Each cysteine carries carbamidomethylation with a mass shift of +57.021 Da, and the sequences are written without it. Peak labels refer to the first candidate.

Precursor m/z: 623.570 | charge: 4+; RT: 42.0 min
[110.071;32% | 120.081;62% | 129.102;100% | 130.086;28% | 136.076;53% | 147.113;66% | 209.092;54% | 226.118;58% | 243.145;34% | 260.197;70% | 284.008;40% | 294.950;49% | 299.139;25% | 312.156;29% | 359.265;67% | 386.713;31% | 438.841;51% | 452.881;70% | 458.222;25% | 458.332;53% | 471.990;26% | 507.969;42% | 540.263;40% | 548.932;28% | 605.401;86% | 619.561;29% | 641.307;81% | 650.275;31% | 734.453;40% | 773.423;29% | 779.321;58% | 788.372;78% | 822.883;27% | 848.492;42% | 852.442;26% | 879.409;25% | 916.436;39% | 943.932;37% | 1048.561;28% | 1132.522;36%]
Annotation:
- imm(H), 110.071
- imm(F), 120.081
- y1-H2O, 129.102
- y1-NH3, 130.086
- imm(Y), 136.076
- y1, 147.113
- b2-NH3, 226.118
- b2, 243.145
- y2, 260.197
- y3, 359.265
- b11+++, 458.222
- y4, 458.332
- y5, 605.401
- b5, 650.275
- y6, 734.453
- b6, 779.321
- y7, 848.492
- b15++, 879.409
- b16++, 943.932
- y9, 1048.561
Top candidate: NKYEDEINKHTAAENEFVVLK
Estimated confidence: 0.99
PTMs: none
Theoretical neutral mass: 2490.2391 Da
Share of listed intensity explained: 55%
Bond coverage: 12 of 20
Protein match: Keratin, type II cytoskeletal 79 (KRT79, Q5XKE5)
Position in protein: 232-252
Precursor neutral mass: 2490.251 Da
Residues the ladder does not order: N1-K2, Y3-D5, I7-T11, A13-E14

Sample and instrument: The sample under study is from Homo sapiens. Proteins were cut into peptides with trypsin. Fragmentation method: HCD.